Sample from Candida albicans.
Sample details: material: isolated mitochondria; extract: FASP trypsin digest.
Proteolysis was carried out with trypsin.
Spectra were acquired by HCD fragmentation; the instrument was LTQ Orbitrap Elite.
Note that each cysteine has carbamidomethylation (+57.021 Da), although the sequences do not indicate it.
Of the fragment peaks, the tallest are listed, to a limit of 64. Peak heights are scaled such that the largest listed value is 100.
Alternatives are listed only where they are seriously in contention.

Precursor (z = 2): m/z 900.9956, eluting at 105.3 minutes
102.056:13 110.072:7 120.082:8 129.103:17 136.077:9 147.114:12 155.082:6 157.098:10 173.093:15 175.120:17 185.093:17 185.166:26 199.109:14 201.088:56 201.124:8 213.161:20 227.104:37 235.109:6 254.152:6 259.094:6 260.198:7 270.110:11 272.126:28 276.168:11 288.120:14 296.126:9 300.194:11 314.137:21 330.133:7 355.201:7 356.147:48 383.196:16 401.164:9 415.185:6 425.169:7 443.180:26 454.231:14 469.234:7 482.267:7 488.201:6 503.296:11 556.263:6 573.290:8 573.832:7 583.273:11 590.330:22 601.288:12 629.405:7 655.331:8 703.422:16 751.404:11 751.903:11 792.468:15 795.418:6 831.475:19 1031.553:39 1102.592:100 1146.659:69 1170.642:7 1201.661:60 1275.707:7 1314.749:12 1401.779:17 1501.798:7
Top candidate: LVSPEEPGTVYANLALK
Confidence: 0.99
Mods: none; Source protein: Fma1p (FMA1, A0A1D8PDA4); Position in protein: 214-230; Organism: Candida albicans; Precursor neutral mass: 1799.977 Da
Fragment ions:
102.06  immonium E
129.10  y1-H2O
136.08  immonium Y
147.11  y1
185.17  a2
213.16  b2
260.20  y2
296.13  internal-SPE-H2O
300.19  b3
314.14  internal-SPE
355.20  internal-PGTV
356.15  internal-PEE
443.18  internal-SPEE
573.83  y11 2+
629.41  y6
655.33  b6
751.40  y14 2+
751.90  y14 2+ M+1
792.47  y7
1146.66  y11
1275.71  y12
1501.80  y14